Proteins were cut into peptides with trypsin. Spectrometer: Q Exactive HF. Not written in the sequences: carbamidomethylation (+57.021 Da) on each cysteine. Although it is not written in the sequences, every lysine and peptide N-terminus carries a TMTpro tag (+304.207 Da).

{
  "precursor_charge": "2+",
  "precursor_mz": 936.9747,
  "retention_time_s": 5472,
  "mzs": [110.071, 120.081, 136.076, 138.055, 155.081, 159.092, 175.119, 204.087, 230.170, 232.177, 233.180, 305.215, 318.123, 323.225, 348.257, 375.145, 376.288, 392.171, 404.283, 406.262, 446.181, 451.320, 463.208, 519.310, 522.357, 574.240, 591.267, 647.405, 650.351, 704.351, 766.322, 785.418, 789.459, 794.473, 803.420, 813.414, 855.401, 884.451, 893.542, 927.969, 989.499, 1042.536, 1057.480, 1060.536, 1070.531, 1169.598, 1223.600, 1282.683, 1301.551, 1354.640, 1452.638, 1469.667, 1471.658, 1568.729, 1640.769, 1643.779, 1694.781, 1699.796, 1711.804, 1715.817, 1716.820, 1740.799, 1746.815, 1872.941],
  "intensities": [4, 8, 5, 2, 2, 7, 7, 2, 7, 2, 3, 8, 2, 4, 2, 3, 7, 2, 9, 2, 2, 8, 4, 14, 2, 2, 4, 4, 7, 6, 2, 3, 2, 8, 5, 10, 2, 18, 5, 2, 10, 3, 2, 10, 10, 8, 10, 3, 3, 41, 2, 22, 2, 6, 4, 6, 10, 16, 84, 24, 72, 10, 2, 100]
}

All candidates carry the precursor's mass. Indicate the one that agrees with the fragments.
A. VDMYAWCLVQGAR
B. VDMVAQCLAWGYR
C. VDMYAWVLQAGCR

C, peptide VDMYAWVLQAGCR. How many b and y ions match? 13 for A, 7 for B and 19 for C.

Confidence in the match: 0.99
Annotated peaks:
136.076,immonium Y
159.092,immonium W
175.119,y1
305.215,tag ion
318.123,y2-NH3
375.145,y3-NH3
376.288,a1
392.171,y3
404.283,b1
446.181,y4-NH3
463.208,y4
519.310,b2
574.240,y5-NH3
591.267,y5
650.351,b3
704.351,y6
785.418,a4
803.420,y7
813.414,b4
884.451,b5
927.969,prec-H2O 2+
989.499,y8
1042.536,a6
1060.536,y9
1070.531,b6
1169.598,b7
1223.600,y10
1282.683,b8
1354.640,y11
1452.638,y12-NH3
1469.667,y12
1872.941,prec